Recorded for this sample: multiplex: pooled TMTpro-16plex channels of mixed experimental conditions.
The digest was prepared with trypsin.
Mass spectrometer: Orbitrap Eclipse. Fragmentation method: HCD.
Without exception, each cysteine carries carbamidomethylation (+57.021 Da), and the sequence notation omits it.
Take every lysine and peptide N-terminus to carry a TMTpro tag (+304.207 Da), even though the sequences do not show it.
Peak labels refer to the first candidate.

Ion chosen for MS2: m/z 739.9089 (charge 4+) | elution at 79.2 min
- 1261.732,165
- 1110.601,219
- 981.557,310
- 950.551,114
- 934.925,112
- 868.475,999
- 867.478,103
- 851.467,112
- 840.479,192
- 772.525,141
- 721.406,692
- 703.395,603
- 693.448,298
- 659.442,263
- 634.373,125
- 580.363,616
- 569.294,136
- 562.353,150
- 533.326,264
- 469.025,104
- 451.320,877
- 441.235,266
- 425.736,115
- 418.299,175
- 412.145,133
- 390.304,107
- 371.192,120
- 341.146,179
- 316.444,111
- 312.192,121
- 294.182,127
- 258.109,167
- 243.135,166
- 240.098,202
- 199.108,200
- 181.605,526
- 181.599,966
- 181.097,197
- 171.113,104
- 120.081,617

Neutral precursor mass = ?
It comes to 2955.606 Da, via (m/z − 1.00728) × 4.

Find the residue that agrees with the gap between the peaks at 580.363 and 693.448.
Gap of 113.085 observed, consistent with residue mass 113.084 for leucine or isoleucine (L/I).

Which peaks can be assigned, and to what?
y1+ +K = 451.320, y2+ +E = 580.363, y3+ +L = 693.448, y5+ +EQ = 950.551, y8+ +PTL = 1261.732, b1+ +L = 418.299, b2+ +D = 533.326, b3+ +T = 634.373, b4+ +S = 721.406, b5+ +F = 868.475, b6+ +L = 981.557, b7+ +E = 1110.601, y2-H2O+ = 562.353, y13-NH3++ = 851.467, b4-H2O+ = 703.395, a1+ = 390.304, a5+ = 840.479, int. PT-CO = 171.113, int. PT-H2O = 181.097, int. PT = 199.108, int. EQ-H2O = 240.098, int. LE = 243.135, int. EQ = 258.109, int. PTL-H2O = 294.182, int. PTL = 312.192, int. LEQ = 371.192, int. PTLE = 441.235, int. PTLEQ = 569.294, imm(F) = 120.081

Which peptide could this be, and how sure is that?
#1 LDTSFLEQGDVSVPTLEQLEK	99%

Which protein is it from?
Mevalonate kinase (Mvk, Q9R008), residues 70 to 90.

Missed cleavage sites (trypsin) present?
No missed sites.

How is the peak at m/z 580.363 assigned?
Ion: y2+. m/z: 580.363. Corresponds to the last 2 residues (EK), charge 1+.